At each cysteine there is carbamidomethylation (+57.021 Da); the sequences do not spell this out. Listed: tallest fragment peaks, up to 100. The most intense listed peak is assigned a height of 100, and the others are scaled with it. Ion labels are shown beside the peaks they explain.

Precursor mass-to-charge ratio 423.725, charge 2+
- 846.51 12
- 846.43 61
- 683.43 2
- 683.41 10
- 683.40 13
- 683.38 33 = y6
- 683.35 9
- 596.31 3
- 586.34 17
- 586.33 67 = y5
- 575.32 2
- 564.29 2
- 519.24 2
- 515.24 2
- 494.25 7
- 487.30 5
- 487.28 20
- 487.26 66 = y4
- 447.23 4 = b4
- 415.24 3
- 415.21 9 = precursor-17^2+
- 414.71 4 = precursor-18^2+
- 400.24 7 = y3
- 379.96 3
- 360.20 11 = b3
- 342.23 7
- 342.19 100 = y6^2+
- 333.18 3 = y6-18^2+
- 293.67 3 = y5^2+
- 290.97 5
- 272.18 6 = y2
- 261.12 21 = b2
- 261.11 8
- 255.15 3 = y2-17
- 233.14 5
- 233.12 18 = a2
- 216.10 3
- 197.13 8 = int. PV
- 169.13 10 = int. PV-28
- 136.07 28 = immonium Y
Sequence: YPVSQPR
Chance of being right: 0.99
Modified residues: none | Elemental formula: C38H59N11O11 | Theoretical neutral mass: 845.4396 Da | Bonds covered: 5 of 6 | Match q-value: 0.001 | Stretches of unproven order: P6-R7

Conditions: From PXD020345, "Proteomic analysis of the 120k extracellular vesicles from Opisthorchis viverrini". Source organism: Opisthorchis viverrini. Conditions of this sample: material: 120k extracellular vesicles from adult worm excretory/secretory products; medium: RPMI 1640 with 1% glucose; extract: intravesicular cargo proteins (sonication release); fraction: gel slice 5. Digestion of the proteins employed trypsin. Analysis was carried out on TripleTOF 6600.